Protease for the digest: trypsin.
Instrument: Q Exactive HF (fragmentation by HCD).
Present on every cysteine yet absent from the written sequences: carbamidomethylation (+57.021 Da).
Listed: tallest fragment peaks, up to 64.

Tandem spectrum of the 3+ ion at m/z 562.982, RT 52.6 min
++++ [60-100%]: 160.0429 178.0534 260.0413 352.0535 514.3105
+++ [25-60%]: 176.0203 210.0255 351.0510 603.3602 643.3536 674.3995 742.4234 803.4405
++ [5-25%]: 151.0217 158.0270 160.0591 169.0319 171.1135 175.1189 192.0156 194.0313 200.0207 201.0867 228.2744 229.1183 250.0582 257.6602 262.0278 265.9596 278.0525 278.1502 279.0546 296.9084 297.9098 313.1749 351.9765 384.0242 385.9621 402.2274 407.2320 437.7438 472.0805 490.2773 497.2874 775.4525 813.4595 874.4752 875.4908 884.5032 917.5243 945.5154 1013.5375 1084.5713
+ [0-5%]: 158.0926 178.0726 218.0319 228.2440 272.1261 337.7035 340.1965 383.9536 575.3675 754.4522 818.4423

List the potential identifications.
RVSFIAEAAVEPNKR
Est. probability: 99%

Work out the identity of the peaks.
y1 = 175.1189; y4 = 514.3105; y4^2 = 257.6602; y5 = 643.3536; y6 = 742.4234; y7 = 813.4595; y7^2 = 407.2320; y8 = 884.5032; y9 = 1013.5375; y10 = 1084.5713; b4 = 490.2773; b5 = 603.3602; b6 = 674.3995; b6^2 = 337.7035; b7 = 803.4405; b7^2 = 402.2274; b8 = 874.4752; b8^2 = 437.7438; b9 = 945.5154; y1-NH3 = 158.0926; y4-NH3 = 497.2874; y5-H2O^2 = 313.1749; a5 = 575.3675; a7 = 775.4525; a9 = 917.5243; internal AEA = 272.1261; internal PNK = 340.1965

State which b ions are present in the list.
b4, b5, b6, b7, b8 and b9.

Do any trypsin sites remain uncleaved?
The chain stayed uncut after R1 and K14, which makes 2.